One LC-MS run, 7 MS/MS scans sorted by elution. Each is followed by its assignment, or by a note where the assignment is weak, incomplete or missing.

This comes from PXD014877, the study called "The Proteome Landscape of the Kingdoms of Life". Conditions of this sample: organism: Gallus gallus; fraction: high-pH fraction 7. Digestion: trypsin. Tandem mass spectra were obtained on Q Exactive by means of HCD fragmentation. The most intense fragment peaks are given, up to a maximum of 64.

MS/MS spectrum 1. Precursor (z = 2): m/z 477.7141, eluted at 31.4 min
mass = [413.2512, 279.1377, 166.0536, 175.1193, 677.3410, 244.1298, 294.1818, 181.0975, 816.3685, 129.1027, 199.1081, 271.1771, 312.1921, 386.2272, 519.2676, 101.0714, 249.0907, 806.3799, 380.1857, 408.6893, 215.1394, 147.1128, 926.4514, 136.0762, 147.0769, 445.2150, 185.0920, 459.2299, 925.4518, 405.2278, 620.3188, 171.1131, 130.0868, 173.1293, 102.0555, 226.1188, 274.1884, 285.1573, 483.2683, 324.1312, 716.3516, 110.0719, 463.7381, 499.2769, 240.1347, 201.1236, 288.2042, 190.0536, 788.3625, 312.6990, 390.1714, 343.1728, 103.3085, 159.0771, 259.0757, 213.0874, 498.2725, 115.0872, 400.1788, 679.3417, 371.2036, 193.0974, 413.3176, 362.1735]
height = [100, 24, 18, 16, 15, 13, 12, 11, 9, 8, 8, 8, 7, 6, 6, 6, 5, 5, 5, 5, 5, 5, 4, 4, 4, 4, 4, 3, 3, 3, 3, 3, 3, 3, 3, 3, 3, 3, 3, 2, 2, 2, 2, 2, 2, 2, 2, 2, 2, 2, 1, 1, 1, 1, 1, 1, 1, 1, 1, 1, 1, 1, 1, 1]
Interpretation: M[Oxidation]EGTNMVR via the M+1 peak
P(correct): 0.99
Cleavages seen: 7 of 7
Precursor neutral mass: 953.414 Da (M+1 peak)
Ions assigned:
175.1193 y1 +R
274.1884 y2 +V
405.2278 y3 +M
519.2676 y4 +N
620.3188 y5 +T
677.3410 y6 +G
806.3799 y7 +E
213.0874 b2-64
259.0757 b2-18
249.0907 a2
445.2150 prec-64^2+
102.0555 E immonium

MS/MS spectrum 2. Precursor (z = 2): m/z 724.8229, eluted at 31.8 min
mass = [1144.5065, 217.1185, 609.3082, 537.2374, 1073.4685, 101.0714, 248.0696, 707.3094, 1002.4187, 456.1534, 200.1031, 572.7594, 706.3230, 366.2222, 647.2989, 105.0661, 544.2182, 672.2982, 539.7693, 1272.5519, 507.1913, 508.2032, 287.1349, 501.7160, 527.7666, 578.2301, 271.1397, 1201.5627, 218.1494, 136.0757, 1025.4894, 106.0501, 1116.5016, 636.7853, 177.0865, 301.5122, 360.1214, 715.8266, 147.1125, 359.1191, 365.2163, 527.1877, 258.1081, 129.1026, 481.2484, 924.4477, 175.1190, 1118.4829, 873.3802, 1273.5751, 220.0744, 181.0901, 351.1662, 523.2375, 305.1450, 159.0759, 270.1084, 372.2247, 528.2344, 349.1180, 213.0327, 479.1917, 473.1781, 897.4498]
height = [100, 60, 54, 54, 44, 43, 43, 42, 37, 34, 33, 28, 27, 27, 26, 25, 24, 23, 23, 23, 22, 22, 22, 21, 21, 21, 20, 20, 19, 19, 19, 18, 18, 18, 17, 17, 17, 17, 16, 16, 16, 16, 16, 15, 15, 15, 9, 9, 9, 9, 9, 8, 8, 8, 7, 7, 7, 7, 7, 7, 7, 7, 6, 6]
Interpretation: SC[Carbamidomethyl]TAARPEEAAQAS
P(correct): 0.99
Precursor error: -3.4 ppm
Cleavages seen: 9 of 13
Precursor neutral mass: 1447.631 Da
Cleavage: one end was not made by the enzyme
Ions assigned:
106.0501 y1 +S
177.0865 y2 +A
305.1450 y3 +Q
1201.5627 y12
248.0696 b2 +SC[Carbamidomethyl]
349.1180 b3 +T
647.2989 b6 +AAR
873.3802 b8 +PE
1002.4187 b9 +E
501.7160 b9^2+
1073.4685 b10 +A
537.2374 b10^2+
1144.5065 b11 +A
572.7594 b11^2+
1272.5519 b12 +Q
636.7853 b12^2+
672.2982 b13^2+ +A
159.0759 y2-18
287.1349 y3-18
473.1781 b5-18
528.2344 b10-18^2+
220.0744 a2
1116.5016 a11
715.8266 prec-18^2+
200.1031 int(AQ)
271.1397 int(AAQ)
101.0714 Q immonium

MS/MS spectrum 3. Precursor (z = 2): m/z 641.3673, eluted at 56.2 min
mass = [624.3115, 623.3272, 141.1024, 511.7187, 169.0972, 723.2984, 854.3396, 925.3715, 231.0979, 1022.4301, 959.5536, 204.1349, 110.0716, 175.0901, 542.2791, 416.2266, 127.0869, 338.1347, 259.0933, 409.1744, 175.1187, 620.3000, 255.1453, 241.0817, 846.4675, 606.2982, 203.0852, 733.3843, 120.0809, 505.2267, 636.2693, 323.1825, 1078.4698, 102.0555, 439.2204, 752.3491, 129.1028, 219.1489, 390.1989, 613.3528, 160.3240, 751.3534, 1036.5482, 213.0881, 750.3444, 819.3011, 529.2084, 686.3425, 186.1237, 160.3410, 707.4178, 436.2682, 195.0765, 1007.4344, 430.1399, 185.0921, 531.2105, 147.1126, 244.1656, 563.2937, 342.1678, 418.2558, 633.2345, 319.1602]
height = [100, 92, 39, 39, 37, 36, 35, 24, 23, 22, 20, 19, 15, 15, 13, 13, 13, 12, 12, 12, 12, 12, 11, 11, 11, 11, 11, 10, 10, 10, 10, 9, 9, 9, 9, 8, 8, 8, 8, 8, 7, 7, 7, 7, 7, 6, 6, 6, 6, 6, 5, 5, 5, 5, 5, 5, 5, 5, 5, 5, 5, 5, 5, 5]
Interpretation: K[Carbamidomethyl]HLLIGVSSDR
P(correct): 0.30
Other candidates: KH[Carbamidomethyl]LLIGVSSDR (0.05)
Precursor neutral mass: 1280.720 Da
Ions assigned (top candidate):
175.1187 y1 +R
620.3000 y6
733.3843 y7 +I
846.4675 y8 +L
959.5536 y9 +L
323.1825 b2 +K[Carbamidomethyl]H
436.2682 b3 +L
418.2558 b3-18
110.0716 H immonium

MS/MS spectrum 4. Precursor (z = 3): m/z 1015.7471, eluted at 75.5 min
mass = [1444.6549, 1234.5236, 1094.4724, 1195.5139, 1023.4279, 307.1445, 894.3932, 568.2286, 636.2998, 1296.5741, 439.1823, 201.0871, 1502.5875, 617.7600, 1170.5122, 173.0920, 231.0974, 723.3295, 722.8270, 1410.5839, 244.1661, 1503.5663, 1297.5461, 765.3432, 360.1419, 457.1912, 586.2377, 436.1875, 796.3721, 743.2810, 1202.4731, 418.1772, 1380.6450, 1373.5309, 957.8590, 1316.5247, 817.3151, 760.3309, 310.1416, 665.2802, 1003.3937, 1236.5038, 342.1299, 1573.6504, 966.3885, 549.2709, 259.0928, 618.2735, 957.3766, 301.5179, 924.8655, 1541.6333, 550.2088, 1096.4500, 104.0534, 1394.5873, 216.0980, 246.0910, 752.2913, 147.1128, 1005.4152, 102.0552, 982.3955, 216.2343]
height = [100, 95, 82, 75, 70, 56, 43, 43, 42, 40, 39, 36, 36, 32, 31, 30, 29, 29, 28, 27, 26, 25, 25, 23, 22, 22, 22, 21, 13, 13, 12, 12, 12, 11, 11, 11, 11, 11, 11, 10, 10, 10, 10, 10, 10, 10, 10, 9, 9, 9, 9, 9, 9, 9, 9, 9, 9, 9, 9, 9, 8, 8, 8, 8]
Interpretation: AETNENGHEGYNGEMNTTAEEESLEC[Carbamidomethyl]K via the M+2 peak
P(correct): 0.98
Cleavages seen: 18 of 26
Precursor neutral mass: 3044.219 Da (M+2 peak)
Ions assigned:
147.1128 y1 +K
307.1445 y2 +C[Carbamidomethyl]
436.1875 y3 +E
549.2709 y4 +L
636.2998 y5 +S
765.3432 y6 +E
894.3932 y7 +E
1023.4279 y8 +E
1094.4724 y9 +A
1195.5139 y10 +T
1296.5741 y11 +T
1410.5839 y12 +N
1541.6333 y13 +M
201.0871 b2 +AE
982.3955 b9
1202.4731 b11 +GY
1316.5247 b12 +N
1373.5309 b13 +G
1502.5875 b14 +E
817.3151 b15^2+ +M
924.8655 b17^2+ +NT
418.1772 y3-18
310.1416 y5-17^2+
439.1823 y7-17^2+
1005.4152 y8-18
743.2810 b14-17^2+
966.3885 b18-18^2+
173.0920 a2
216.0980 int(TN)
231.0974 int(ET)
246.0910 int(MN)
259.0928 int(EE)
102.0552 E immonium
104.0534 M immonium

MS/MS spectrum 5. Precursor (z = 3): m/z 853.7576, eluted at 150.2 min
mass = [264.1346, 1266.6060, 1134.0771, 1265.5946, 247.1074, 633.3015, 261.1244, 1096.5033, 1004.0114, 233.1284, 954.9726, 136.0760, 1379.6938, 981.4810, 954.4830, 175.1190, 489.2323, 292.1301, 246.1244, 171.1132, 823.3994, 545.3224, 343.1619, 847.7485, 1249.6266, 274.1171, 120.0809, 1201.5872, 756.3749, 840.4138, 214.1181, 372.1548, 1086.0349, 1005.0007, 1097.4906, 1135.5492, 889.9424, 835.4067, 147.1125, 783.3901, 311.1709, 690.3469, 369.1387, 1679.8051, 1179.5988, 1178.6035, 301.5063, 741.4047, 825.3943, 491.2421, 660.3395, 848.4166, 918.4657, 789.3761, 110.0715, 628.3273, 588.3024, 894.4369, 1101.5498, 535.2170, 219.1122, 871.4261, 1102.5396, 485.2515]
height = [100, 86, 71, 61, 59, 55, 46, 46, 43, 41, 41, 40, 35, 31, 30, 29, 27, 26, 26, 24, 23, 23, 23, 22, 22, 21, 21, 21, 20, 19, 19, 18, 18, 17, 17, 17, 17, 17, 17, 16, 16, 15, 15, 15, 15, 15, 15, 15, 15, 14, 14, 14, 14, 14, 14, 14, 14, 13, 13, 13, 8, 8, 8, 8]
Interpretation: QYPYVEVNSVLGIDSAYDQNRK via the M+1 peak
P(correct): 0.99
Cleavages seen: 15 of 21
Precursor neutral mass: 2558.251 Da (M+1 peak)
Ions assigned:
147.1125 y1 +K
545.3224 y4 +QNR
660.3395 y5 +D
823.3994 y6 +Y
894.4369 y7 +A
981.4810 y8 +S
491.2421 y8^2+
1096.5033 y9 +D
1266.6060 y11 +GI
1379.6938 y12 +L
690.3469 y12^2+
783.3901 y14^2+ +SV
1679.8051 y15 +N
840.4138 y15^2+
889.9424 y16^2+ +V
954.4830 y17^2+ +E
1004.0114 y18^2+ +V
1134.0771 y20^2+ +PY
292.1301 b2 +QY
274.1171 b2-18
372.1548 b3-17
535.2170 b4-17
633.3015 b5-18
264.1346 a2
847.7485 prec-17^3+
171.1132 int(LG)
214.1181 int(VN)
233.1284 int(YP-28)
261.1244 int(YP)
343.1619 int(EVN)
489.2323 int(PYVE)
588.3024 int(PYVEV)
136.0760 Y immonium

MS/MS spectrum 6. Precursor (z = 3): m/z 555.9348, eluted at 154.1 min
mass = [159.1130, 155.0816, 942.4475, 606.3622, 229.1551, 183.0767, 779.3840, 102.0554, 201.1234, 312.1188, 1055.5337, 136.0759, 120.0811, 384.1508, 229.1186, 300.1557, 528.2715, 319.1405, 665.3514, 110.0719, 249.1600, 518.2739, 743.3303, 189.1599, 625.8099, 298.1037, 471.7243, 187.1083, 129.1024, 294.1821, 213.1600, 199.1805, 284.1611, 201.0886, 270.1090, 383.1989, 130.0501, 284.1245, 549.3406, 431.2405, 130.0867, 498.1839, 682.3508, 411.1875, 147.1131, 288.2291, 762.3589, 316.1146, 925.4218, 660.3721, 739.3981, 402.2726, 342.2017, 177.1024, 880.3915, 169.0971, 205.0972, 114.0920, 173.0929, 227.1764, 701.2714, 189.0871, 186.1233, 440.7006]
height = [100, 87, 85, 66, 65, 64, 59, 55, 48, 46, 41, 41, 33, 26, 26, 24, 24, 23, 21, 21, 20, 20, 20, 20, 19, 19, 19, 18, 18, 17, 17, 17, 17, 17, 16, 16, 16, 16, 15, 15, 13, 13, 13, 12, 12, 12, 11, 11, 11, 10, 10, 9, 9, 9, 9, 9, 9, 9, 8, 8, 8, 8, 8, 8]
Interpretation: EAEAD[Dehydrated]ILYNFSHFK
P(correct): 0.80
Other candidates: EAE[Dehydrated]ADILYNFSHFK (0.05)
Precursor neutral mass: 1664.783 Da
Ions assigned (top candidate):
147.1131 y1 +K
294.1821 y2 +F
431.2405 y3 +H
518.2739 y4 +S
779.3840 y6 +NF
942.4475 y7 +Y
471.7243 y7^2+
1055.5337 y8 +L
528.2715 y8^2+
201.0886 b2 +EA
498.1839 b5 +EAD[Dehydrated]
129.1024 y1-18
130.0867 y1-17
762.3589 y6-17
925.4218 y7-17
183.0767 b2-18
312.1188 b3-18
102.0554 a1
173.0929 a2
199.1805 int(IL-28)
227.1764 int(IL)
298.1037 int(EAD[Dehydrated])
411.1875 int(EAD[Dehydrated]I)
110.0719 H immonium
120.0811 F immonium
136.0759 Y immonium

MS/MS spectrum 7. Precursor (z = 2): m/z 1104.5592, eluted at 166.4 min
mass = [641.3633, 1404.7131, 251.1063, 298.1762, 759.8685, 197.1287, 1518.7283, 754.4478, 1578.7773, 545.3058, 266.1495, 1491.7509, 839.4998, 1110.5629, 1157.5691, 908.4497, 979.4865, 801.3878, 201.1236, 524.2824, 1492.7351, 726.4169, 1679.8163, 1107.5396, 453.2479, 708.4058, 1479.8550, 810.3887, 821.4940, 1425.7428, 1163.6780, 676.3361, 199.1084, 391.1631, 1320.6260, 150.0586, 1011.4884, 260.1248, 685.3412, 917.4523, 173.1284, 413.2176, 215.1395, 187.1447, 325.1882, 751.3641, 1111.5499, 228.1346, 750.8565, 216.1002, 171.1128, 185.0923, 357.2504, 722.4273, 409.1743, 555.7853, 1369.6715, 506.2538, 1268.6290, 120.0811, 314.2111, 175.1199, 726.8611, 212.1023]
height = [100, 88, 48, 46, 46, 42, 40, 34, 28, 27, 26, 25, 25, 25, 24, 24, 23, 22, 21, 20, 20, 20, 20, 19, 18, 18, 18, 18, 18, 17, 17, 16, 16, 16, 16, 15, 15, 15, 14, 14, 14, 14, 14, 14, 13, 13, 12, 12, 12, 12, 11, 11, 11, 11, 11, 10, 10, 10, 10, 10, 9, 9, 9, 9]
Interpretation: SILNTTSSPSLQAFTDGALER
P(correct): 0.99
Precursor error: -1.4 ppm
Cleavages seen: 11 of 20
Precursor neutral mass: 2207.104 Da
Cleavage: one end was not made by the enzyme
Ions assigned:
175.1199 y1 +R
545.3058 y5
908.4497 y8 +FTD
979.4865 y9 +A
1107.5396 y10 +Q
1404.7131 y13 +PSL
1491.7509 y14 +S
1578.7773 y15 +S
1679.8163 y16 +T
201.1236 b2 +SI
314.2111 b3 +L
173.1284 a2
298.1762 int(PSL)
120.0811 F immonium